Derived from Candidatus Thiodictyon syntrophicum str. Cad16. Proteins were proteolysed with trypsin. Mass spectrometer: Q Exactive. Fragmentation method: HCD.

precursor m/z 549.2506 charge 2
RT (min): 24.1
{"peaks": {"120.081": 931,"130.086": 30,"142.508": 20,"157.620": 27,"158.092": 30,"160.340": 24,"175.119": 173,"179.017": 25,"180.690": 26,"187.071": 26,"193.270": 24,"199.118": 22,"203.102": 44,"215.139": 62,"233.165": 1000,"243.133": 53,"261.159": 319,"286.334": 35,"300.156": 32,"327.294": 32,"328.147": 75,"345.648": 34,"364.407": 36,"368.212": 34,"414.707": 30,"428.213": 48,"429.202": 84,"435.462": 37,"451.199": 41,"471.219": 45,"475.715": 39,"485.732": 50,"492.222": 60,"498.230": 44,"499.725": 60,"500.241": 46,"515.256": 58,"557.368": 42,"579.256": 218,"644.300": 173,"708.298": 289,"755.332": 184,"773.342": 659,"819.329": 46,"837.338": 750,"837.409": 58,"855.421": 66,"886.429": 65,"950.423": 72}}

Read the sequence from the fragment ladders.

The precursor's neutral mass is 1096.487 Da, given m/z 549.2506 and charge 2+.

Take water plus a proton (19.018) as the start and read the y series from the C-terminus:
y1 175.119: +156.101 = R
y3 451.199: +276.080 = perhaps E + M(+15.99) (order unknown)
y4 579.256: +128.057 = Q
y5 708.298: +129.042 = E
y6 837.338: +129.040 = E
y7 950.423: +113.085 = L/I
The whole peptide (MH+) lies 147.07 above the last y ion, matching F

Together the steps give FLEEQ[276.080]R, with each open stretch written as its mass. L = Leu or Ile.

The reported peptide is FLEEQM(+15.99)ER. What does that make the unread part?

276.080: M(+15.99)E, 276.078 by calculation
Peptide mass: 1096.486 Da (calculated).

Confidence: high, 99%
Fragment assignments: y1 175.119 | y3 451.199 | y4 579.256 | y5 708.298 | y6 837.338 | y7 950.423 | y7++ 475.715 | b2 261.159 | y1-NH3 158.092 | y4-CH4SO 515.256 | y5-CH4SO 644.300 | y5-H2O++ 345.648 | y6-CH4SO 773.342 | y6-H2O 819.329 | y7-CH4SO 886.429 | a2 233.165 | internal-LE-CO 215.139 | internal-LE 243.133 | F immonium 120.081